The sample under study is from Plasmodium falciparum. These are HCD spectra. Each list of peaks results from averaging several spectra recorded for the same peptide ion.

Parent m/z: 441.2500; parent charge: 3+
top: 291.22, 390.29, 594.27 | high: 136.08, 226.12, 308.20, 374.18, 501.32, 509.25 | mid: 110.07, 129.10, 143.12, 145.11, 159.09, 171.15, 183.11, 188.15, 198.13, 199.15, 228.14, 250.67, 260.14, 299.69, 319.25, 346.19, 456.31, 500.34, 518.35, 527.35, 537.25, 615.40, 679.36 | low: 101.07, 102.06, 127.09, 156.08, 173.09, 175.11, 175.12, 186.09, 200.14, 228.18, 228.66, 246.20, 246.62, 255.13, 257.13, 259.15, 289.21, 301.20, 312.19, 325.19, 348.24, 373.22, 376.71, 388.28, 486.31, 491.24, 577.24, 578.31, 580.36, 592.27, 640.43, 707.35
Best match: (+144.10)-DNYGIPQVK(+144.10)
Confidence: 99%
Next best: nothing close
Mods: an iTRAQ 4-plex tag on the N-terminus and an iTRAQ 4-plex tag on K9
Chemical formula: C54[13C]6H96N14[15N]2O17
Monoisotopic mass: 1320.7281 Da
Matched intensity: 74%
Bond coverage: 8 of 8
Fragment annotation: y1+ +K(+144.10) 291.22, y2+ +V 390.29, y3+ +Q 518.35, y4+ +P 615.40, y4++ 308.20, b1+ +(+144.10)-D 260.14, b2+ +N 374.18, b3+ +Y 537.25, b4+ +G 594.27, b5+ +I 707.35, y3-H2O+ 500.34, y3-NH3+ 501.32, y4-NH3++ 299.69, b4-NH3+ 577.24, a2+ 346.19, a3+ 509.25, a5+ 679.36, int. PQ-CO 198.13, int. QV-CO 200.14, int. PQ 226.12, int. QV 228.14, int. PQV 325.19, immonium Q 101.07, immonium Y 136.08, cleaved tag 145.11